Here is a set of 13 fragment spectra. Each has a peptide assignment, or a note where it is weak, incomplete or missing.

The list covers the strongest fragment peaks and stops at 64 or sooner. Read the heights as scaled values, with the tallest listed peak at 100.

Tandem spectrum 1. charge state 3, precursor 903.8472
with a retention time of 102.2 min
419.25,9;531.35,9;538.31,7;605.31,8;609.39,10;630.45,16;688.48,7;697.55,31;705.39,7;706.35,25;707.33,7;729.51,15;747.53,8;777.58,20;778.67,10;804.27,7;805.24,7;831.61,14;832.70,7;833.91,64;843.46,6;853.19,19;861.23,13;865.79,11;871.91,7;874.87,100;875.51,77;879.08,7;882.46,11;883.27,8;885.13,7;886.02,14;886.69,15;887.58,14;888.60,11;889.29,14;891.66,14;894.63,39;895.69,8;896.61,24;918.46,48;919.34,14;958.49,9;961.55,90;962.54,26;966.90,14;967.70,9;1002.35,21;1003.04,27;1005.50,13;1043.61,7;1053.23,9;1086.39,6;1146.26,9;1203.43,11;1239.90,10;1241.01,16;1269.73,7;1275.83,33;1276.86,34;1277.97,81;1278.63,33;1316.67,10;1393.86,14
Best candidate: unknown

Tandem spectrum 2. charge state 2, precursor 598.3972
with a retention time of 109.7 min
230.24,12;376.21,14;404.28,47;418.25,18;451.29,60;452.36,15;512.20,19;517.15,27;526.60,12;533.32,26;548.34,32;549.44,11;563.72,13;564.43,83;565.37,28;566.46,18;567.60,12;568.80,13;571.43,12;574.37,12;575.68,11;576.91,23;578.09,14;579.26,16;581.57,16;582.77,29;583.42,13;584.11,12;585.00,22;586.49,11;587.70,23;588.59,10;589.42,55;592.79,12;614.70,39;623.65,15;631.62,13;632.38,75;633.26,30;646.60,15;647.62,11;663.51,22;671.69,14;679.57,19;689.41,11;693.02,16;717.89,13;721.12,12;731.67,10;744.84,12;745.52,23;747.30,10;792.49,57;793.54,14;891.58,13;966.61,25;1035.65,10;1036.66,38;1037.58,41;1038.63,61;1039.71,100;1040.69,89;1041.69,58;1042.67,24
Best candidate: unknown

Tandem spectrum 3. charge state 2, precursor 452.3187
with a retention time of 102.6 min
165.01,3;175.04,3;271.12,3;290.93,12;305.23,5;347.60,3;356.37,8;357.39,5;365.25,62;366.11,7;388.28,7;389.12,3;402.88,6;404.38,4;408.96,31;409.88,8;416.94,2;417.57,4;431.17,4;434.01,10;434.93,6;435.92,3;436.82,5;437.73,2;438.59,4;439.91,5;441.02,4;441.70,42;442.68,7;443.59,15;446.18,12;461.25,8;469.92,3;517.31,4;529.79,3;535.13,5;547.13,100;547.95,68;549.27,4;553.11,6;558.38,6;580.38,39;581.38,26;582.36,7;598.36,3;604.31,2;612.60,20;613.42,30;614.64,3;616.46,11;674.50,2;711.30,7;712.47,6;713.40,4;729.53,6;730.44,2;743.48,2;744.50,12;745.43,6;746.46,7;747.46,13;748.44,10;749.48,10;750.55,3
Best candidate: unidentified

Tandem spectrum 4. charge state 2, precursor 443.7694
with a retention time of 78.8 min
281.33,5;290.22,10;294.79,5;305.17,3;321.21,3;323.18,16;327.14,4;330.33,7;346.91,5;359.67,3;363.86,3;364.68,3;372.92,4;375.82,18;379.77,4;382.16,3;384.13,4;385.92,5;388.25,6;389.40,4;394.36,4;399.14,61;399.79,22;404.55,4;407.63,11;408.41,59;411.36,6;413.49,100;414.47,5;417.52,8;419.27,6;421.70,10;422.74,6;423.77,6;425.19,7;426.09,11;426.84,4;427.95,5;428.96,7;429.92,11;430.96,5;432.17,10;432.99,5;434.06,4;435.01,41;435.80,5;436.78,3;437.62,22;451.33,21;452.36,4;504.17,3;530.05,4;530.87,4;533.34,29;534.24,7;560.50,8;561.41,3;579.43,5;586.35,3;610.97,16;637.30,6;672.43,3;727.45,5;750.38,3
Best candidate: unknown

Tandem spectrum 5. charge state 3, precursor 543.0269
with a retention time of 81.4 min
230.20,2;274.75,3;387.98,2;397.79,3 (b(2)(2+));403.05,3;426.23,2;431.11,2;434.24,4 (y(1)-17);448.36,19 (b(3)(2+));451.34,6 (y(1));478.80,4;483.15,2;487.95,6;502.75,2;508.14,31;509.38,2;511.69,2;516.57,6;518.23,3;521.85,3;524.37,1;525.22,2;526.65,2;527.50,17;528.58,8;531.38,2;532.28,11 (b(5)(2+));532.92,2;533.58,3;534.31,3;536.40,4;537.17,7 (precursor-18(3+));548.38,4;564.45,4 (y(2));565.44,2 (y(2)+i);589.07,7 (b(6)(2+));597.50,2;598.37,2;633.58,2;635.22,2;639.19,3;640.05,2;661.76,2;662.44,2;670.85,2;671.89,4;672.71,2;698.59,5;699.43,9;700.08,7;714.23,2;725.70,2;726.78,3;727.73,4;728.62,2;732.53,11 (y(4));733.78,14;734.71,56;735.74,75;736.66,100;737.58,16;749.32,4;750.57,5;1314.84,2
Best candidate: (+304.21)-GK(+304.21)TPALK(+304.21)
Posterior probability: 90%
Other candidates: nothing close
Calculated monoisotopic mass: 1626.0650 Da
Explained intensity: 14%

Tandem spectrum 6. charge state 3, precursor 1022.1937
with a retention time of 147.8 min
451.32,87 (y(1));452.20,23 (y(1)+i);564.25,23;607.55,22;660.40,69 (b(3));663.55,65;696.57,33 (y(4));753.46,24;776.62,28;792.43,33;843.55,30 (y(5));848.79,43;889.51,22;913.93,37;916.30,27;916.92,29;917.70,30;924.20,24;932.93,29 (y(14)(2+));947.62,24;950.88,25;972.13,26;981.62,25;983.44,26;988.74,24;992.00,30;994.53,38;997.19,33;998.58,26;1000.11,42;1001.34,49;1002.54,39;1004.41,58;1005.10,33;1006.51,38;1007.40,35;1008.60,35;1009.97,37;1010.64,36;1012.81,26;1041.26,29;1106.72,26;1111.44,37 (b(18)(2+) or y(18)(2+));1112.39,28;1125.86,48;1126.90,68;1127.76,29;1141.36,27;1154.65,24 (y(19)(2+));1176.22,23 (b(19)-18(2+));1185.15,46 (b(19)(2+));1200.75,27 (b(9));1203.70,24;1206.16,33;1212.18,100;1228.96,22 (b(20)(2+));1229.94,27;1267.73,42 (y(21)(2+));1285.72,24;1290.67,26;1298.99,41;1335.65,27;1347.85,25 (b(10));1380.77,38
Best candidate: (+304.21)-LLEPSVGSLFGDDEDDDLFSSAK(+304.21)
Posterior probability: 85%
Other candidates: anything else [15%]
Calculated monoisotopic mass: 3063.5421 Da
Explained intensity: 23%

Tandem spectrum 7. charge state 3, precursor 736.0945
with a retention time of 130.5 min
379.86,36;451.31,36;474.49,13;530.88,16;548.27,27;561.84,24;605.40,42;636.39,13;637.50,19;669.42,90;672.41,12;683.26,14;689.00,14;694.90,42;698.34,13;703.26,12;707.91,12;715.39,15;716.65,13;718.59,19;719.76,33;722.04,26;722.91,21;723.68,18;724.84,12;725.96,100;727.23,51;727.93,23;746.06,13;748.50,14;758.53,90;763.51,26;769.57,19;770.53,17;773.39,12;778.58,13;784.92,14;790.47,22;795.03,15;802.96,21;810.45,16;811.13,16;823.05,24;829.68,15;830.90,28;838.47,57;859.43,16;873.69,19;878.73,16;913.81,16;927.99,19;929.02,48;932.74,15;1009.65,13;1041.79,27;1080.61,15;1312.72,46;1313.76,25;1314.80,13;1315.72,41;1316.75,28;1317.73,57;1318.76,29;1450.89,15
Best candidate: not identified

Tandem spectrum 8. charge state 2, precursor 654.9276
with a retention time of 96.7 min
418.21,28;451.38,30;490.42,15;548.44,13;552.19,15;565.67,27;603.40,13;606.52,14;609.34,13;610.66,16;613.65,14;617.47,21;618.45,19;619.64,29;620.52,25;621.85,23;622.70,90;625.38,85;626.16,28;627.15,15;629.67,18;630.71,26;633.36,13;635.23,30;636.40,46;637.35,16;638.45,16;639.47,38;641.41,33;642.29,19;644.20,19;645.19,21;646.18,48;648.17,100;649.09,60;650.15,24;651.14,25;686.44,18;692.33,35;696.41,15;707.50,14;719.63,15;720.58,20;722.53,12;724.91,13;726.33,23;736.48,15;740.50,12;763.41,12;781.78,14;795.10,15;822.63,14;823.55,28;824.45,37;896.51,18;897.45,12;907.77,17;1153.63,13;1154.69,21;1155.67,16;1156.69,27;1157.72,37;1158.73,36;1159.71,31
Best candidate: no peptide assigned

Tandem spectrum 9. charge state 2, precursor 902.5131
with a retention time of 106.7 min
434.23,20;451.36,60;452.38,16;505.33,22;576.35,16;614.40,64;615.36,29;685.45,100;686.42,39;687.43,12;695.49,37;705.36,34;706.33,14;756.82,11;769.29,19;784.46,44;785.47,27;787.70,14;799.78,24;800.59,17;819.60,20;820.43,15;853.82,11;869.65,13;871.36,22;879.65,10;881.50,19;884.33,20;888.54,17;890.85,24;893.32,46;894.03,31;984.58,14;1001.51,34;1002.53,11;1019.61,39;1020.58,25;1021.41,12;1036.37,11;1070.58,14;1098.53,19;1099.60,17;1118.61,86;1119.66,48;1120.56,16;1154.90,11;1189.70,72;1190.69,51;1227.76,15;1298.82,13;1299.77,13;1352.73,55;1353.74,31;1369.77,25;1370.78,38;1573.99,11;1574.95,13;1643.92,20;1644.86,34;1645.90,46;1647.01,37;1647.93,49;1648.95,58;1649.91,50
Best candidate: not identified

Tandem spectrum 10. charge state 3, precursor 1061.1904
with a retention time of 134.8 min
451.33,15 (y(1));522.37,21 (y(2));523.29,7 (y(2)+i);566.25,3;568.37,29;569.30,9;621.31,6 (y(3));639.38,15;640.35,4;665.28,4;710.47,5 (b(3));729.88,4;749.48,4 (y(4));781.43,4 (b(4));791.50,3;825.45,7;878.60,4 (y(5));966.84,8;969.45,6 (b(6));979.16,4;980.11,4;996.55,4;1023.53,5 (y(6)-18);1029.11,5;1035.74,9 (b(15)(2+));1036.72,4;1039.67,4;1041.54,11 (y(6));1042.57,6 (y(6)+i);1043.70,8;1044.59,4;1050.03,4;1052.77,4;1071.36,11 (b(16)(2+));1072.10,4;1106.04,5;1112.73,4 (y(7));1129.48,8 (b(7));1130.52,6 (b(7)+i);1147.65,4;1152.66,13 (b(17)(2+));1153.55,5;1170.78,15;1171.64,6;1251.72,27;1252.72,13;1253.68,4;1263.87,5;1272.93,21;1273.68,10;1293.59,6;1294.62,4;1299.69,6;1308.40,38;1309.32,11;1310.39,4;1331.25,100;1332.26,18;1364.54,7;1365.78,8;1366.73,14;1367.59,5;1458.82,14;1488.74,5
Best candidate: (+304.21)-EEFASTC(+57.02)PDDEEIELAYEQVAK(+304.21)
Posterior probability: 90%
Other candidates: nothing close
Calculated monoisotopic mass: 3180.5306 Da
Explained intensity: 23%

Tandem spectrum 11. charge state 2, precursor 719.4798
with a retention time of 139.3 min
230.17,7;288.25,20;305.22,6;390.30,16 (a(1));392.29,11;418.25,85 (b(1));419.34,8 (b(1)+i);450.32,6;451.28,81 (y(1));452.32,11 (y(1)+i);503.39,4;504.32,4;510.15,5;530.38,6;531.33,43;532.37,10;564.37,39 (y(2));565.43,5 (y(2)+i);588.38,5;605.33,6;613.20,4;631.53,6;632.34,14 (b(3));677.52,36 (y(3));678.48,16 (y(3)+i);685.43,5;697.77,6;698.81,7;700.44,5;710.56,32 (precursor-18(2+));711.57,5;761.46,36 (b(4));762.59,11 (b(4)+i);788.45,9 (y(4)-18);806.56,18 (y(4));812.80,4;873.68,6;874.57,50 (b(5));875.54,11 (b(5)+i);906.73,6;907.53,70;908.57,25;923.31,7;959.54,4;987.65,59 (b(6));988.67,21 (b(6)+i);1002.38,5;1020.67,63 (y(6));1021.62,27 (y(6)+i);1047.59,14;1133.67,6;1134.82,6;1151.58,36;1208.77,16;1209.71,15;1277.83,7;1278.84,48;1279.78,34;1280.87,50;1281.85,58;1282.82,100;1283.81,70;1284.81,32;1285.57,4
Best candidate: (+304.21)-ITIEILK(+304.21)
Posterior probability: 40%
Other candidates: (+304.21)-IITEILK(+304.21) [10%]; (+304.21)-ILTIEIK(+304.21) [5%]; anything else [45%]

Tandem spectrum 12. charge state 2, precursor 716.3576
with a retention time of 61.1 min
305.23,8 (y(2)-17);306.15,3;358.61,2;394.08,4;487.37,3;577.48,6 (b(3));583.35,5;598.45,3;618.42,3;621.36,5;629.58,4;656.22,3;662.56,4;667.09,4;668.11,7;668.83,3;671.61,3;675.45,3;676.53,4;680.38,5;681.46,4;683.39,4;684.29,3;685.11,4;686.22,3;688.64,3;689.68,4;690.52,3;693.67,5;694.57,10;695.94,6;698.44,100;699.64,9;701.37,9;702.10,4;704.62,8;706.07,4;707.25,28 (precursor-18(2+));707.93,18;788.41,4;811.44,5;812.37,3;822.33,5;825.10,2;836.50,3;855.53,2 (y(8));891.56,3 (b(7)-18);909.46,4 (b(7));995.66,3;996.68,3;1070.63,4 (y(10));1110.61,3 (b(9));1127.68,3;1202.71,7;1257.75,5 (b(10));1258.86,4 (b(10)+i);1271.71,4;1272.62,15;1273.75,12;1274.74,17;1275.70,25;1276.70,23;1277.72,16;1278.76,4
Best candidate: (+304.21)-GTNSSASSNFR
Posterior probability: 85%
Other candidates: anything else [15%]
Calculated monoisotopic mass: 1430.7075 Da
Explained intensity: 14%

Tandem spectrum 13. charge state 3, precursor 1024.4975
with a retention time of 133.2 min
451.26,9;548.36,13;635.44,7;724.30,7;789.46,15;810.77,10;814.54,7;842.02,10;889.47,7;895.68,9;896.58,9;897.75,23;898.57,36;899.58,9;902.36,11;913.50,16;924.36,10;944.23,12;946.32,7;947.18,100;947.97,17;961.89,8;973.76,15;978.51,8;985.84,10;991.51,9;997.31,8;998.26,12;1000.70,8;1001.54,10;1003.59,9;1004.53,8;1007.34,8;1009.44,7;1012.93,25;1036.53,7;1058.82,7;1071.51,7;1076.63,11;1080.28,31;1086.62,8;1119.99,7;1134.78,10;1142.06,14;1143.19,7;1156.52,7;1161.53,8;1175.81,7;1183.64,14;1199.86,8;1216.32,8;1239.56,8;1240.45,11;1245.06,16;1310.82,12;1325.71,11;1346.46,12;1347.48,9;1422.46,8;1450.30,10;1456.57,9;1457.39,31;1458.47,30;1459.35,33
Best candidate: not identified

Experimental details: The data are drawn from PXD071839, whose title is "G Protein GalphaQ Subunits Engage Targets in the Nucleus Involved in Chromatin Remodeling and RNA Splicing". Sample origin: Homo sapiens. Digestion of the proteins employed trypsin. Spectra were acquired by CID fragmentation; the instrument was Orbitrap Fusion. Low-resolution MS/MS; allow 0.5 m/z on fragment masses.